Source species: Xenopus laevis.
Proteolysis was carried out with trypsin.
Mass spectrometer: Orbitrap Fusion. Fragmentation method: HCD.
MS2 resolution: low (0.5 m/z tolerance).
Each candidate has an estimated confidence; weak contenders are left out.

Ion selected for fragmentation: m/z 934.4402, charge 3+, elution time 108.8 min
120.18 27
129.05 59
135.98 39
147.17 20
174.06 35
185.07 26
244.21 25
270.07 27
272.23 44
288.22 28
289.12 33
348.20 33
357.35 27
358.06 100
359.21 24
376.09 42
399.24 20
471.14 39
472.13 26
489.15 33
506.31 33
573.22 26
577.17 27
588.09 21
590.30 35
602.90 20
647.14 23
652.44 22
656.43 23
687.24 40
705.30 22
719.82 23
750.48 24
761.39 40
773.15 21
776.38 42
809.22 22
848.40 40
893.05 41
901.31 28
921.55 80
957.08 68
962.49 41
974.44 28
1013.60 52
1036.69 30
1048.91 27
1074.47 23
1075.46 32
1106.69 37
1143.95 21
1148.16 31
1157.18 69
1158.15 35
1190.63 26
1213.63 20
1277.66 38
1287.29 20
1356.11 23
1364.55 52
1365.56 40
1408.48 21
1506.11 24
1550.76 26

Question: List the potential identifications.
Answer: (ac)-MDSLTDALAGSFSVSSDLNSPSAPHPR [99%]

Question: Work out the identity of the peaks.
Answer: immonium F (120.18), b1 (174.06), y2 (272.23), b2 (289.12), a3 (348.20), b3-H2O (358.06), b3-H2O M+1 (359.21), b3 (376.09), b4 (489.15), y4 (506.31), b5-NH3 (573.22), b5 (590.30), b6-H2O (687.24), b6 (705.30), b14²⁺ (719.82), y7 (761.39), b7 or y15²⁺ (776.38), y8 (848.40), y17²⁺ (893.05), y18²⁺ (921.55), y19²⁺ (957.08), y9 (962.49), y20²⁺ (1013.60), y21²⁺ (1048.91), y10 (1075.46), y22²⁺ (1106.69), y23²⁺ (1157.18), y11 (1190.63), y24²⁺ (1213.63), y12 (1277.66), y13 (1364.55), y13 M+1 (1365.56), y15 (1550.76)

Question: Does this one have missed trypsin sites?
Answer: Missed cleavages: none.

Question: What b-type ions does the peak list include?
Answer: b1, b2, b3, b4, b5, b6 and b14.

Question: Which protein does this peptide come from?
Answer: Snurportin-1 (snupn.L, A0A8J0UQW7), residues 18 to 44.